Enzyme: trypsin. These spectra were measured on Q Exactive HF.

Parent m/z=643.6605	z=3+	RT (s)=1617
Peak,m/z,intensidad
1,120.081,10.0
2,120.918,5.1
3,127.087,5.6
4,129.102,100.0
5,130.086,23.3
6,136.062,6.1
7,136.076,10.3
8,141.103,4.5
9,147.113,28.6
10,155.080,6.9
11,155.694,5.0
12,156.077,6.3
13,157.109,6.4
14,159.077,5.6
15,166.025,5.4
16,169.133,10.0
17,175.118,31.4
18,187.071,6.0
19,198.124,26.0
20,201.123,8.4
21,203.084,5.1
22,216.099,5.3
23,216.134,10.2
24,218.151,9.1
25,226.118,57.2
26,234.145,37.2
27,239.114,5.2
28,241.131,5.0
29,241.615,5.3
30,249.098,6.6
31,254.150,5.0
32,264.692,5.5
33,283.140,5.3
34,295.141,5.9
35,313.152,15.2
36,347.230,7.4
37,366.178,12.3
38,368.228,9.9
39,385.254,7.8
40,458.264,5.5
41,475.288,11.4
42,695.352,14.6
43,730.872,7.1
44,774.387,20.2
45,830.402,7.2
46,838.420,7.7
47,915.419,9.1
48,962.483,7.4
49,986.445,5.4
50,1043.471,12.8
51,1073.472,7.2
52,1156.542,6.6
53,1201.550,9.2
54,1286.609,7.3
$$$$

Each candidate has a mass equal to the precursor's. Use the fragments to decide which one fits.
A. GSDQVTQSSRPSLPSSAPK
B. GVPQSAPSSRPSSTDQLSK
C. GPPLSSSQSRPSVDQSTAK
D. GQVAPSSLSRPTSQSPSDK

GVPQSAPSSRPSSTDQLSK, choice B. Matches among the b and y ions: 1 for A, 10 for B, 3 for C and 2 for D.

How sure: 99%
Fragment matches: a2 at 129.102, y1-NH3 at 130.086, y1 at 147.113, internal SA at 159.077, internal PQ-CO at 198.124, internal LS at 201.123, internal QS at 216.099, y2-H2O at 216.134, internal PQ at 226.118, y2 at 234.145, b3 at 254.150, internal PQS-H2O at 295.141, internal PQS at 313.152, y3 at 347.230, y4-NH3 at 458.264, y4 at 475.288, y13++ at 695.352, y14++ at 730.872, y15++ at 774.387, y16++ at 838.420, y9 at 962.483